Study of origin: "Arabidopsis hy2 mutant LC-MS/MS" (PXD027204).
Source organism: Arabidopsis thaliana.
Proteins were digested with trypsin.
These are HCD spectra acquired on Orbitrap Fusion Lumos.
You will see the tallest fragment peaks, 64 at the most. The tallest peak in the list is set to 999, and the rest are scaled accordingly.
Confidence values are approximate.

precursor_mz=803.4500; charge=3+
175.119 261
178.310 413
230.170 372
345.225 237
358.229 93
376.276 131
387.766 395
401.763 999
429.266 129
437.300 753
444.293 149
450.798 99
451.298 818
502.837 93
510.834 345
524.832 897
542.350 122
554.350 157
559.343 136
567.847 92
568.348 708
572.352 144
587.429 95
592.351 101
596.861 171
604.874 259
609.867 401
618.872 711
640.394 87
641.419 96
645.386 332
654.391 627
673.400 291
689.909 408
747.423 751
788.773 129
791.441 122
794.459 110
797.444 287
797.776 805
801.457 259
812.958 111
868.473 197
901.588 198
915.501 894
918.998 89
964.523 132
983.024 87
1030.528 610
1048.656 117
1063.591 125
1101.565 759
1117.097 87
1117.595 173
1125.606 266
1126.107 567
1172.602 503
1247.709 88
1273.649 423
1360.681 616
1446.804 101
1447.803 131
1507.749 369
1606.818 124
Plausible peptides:
  (tmt)-K(tmt)SQVFSTAADNQTQVGIR (99%)
Error: +2.3 ppm
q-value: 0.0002
Observed mass: 2407.328 Da
Stretches of unproven order: S2-Q3, G16-I17
Explained peaks: {"175.12": "y1", "345.23": "y3", "444.29": "y4", "572.35": "y5", "673.40": "y6", "801.46": "y7", "915.50": "y8", "1030.53": "y9", "1101.57": "y10", "1172.60": "y11", "1273.65": "y12", "1360.68": "y13", "1507.75": "y14", "1606.82": "y15", "587.43": "b1", "401.76": "b3++", "901.59": "b4", "451.30": "b4++", "1048.66": "b5", "524.83": "b5++", "568.35": "b6++", "618.87": "b7++", "654.39": "b8++", "689.91": "b9++", "747.42": "b10++", "868.47": "b12++", "919.00": "b13++", "983.02": "b14++", "559.34": "b6-H2O++", "609.87": "b7-H2O++", "645.39": "b8-H2O++", "797.44": "p-H2O+++", "797.78": "p-NH3+++", "230.17": "tag ion"}